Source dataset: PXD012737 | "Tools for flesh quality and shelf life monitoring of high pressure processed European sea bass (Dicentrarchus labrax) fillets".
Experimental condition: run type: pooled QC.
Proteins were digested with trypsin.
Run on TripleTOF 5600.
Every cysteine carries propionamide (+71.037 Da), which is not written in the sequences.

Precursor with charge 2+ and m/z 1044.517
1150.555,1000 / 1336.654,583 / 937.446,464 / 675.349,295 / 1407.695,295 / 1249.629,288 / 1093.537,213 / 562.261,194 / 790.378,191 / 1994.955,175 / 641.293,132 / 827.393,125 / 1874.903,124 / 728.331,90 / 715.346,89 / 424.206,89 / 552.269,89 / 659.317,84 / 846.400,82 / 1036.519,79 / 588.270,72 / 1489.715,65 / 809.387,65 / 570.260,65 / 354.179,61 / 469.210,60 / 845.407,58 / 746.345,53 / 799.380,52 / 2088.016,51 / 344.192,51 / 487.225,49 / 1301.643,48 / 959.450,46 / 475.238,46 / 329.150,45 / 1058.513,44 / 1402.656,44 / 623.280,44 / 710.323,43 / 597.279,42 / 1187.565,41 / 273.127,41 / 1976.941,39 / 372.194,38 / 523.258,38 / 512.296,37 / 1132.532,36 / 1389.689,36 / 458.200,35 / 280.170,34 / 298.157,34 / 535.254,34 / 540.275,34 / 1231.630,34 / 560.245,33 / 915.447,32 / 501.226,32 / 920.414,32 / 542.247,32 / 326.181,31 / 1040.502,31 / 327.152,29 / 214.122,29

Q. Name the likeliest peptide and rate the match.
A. ITPSLSSTNEVLMYQYNK
Reliability: confident

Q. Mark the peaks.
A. y16(2+) at 937.45, y5 at 715.35, y4 at 552.27, y12 at 1489.72, y14(2+) at 845.41, precursor at 2088.02, y10 at 1301.64, y7 at 959.45, y8 at 1058.51, y11 at 1402.66, y9 at 1187.57, b5 at 512.30, y4-NH3 at 535.25